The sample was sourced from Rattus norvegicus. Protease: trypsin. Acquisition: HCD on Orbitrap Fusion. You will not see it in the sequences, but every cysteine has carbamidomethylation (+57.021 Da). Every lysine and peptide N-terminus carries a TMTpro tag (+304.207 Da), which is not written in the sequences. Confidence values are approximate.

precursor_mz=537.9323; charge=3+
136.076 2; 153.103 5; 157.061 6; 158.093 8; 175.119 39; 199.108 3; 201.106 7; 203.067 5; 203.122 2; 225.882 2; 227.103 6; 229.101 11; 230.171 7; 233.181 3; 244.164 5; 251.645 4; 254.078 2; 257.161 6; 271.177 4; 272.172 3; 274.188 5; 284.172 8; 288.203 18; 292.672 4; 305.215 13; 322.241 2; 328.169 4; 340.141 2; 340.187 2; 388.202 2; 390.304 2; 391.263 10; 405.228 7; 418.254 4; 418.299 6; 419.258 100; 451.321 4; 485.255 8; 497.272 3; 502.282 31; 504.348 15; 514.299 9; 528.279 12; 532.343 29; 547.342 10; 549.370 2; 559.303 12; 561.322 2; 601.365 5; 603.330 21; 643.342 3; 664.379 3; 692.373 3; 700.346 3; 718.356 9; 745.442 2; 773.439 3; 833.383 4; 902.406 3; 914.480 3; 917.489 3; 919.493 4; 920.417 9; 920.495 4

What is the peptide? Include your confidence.
NLCSDDTPMVR
Est. probability: 0.99
Lower-ranked matches: nothing close

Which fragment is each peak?
158.093 = y1-17; 175.119 = y1; 199.108 = internal TP; 201.106 = internal PM-28; 203.067 = internal SD; 229.101 = internal PM; 251.645 = y4^2; 257.161 = y2-17; 274.188 = y2; 305.215 = tag ion; 328.169 = internal PMV; 388.202 = y3-17; 391.263 = a1; 405.228 = y3; 419.258 = b1; 485.255 = y4-17; 502.282 = y4; 504.348 = a2; 532.343 = b2; 603.330 = y5; 664.379 = a3; 692.373 = b3; 700.346 = y6-18; 718.356 = y6; 833.383 = y7; 902.406 = y8-18; 920.417 = y8

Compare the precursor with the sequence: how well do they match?
The deviation from the calculated m/z of 537.9312 is +2.1 ppm.

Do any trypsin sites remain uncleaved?
Zero missed sites.